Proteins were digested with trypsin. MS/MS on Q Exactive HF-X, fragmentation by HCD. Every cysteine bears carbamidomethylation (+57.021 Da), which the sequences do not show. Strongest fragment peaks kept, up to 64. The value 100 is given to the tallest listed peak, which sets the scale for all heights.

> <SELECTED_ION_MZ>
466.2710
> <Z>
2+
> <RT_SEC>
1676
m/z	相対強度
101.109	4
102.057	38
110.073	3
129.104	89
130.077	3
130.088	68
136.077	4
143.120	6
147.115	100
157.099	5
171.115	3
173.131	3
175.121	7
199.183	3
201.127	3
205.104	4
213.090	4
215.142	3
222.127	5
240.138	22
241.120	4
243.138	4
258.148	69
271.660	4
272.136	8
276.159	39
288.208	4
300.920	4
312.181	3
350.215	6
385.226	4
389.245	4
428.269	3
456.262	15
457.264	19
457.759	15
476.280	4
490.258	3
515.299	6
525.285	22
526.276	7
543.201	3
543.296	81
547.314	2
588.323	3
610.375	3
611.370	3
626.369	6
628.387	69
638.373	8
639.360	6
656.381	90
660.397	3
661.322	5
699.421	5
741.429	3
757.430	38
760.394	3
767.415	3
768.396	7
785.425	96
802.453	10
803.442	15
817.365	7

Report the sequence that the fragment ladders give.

The precursor at m/z 466.2710 with charge 2+ has a neutral mass of 930.527 Da.

The y ions, taken from the C-terminus, build up from water plus a proton (19.018):
y1 147.115: +128.097 = K
y2 276.159: +129.044 = E
y3 389.245: +113.086 = L/I
y4 476.280: +87.035 = S
y5 547.314: +71.034 = A
y6 660.397: +113.083 = L/I
From: last y ion; to: whole peptide (MH+); difference: 271.14 = possibly D + R (order not shown)

Start at 1.007 (a proton) and follow the b series from the N-terminus:
b2 272.136: +271.129 = possibly D + R (order not shown)
b3 385.226: +113.090 = L/I
b4 456.262: +71.036 = A
b5 543.296: +87.034 = S
b6 656.381: +113.085 = L/I
b7 785.425: +129.044 = E
(MH+ - H2O) less the final b ion: 128.10 = K

Combined: [271.129 Da]LASLEK. These steps give only the mass of each gap. Any L could be I.

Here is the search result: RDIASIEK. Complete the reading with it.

271.129 = RD (calculated 271.128)
The whole peptide comes to 930.513 Da, against 930.527 measured.

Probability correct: 99%
Fragment assignments:
147.115	y1
276.159	y2
389.245	y3
476.280	y4
547.314	y5
660.397	y6
272.136	b2
385.226	b3
456.262	b4
543.296	b5
656.381	b6
785.425	b7
129.104	y1-H2O
130.088	y1-NH3
258.148	y2-H2O
525.285	b5-H2O
638.373	b6-H2O
639.360	b6-NH3
767.415	b7-H2O
768.396	b7-NH3
428.269	a4
515.299	a5
628.387	a6
757.430	a7
457.264	prec-H2O(2+)
457.759	prec-NH3(2+)
173.131	internal SI-CO
201.127	internal SI
215.142	internal IE-CO
243.138	internal IE
101.109	imm. K
102.057	imm. E